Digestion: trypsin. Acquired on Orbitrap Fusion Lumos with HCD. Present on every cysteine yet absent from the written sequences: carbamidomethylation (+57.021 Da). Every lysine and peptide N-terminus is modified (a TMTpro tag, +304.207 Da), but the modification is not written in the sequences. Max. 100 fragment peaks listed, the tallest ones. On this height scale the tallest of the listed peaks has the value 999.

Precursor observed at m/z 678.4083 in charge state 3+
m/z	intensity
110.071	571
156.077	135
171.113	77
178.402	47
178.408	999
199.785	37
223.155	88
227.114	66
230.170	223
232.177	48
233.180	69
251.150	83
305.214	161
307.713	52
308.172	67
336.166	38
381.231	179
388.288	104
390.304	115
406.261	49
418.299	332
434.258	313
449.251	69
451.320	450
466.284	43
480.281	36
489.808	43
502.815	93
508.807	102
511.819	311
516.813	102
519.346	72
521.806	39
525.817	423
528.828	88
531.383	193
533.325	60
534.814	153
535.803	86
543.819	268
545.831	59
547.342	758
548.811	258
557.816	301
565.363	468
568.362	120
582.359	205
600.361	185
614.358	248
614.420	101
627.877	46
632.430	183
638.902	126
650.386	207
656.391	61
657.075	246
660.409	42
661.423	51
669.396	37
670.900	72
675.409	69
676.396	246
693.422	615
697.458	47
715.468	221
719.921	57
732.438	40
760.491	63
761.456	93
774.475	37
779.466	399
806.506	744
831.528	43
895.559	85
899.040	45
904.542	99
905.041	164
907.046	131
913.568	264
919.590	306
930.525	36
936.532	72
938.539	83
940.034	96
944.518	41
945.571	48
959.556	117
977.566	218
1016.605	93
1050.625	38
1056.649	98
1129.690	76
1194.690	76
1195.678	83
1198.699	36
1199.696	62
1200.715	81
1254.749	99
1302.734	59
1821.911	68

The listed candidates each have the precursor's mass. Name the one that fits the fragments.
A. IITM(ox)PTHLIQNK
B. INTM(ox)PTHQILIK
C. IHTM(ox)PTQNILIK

A - IITM(ox)PTHLIQNK. How many b and y ions match? 17 for A, 2 for B and 2 for C.

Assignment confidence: very high
Peak identities:
110.071	imm(H)
223.155	internal HL-CO
251.150	internal HL
305.214	tag ion
336.166	internal PTH
390.304	a1
418.299	b1
449.251	internal PTHL
451.320	y1
528.828	y6++
531.383	b2
548.811	b7-H2O++
557.816	b7++
565.363	y2
614.358	b8++
614.420	b3-H2O
627.877	y8++
632.430	b3
657.075	parent-CH4SO+++
670.900	b9++
675.409	y3-H2O
676.396	y3-NH3
693.422	y3
715.468	b4-CH4SO
761.456	b4-H2O
779.466	b4
806.506	y4
913.568	b6-CH4SO
919.590	y5
959.556	b6-H2O
977.566	b6
1050.625	b7-CH4SO
1056.649	y6
1254.749	y8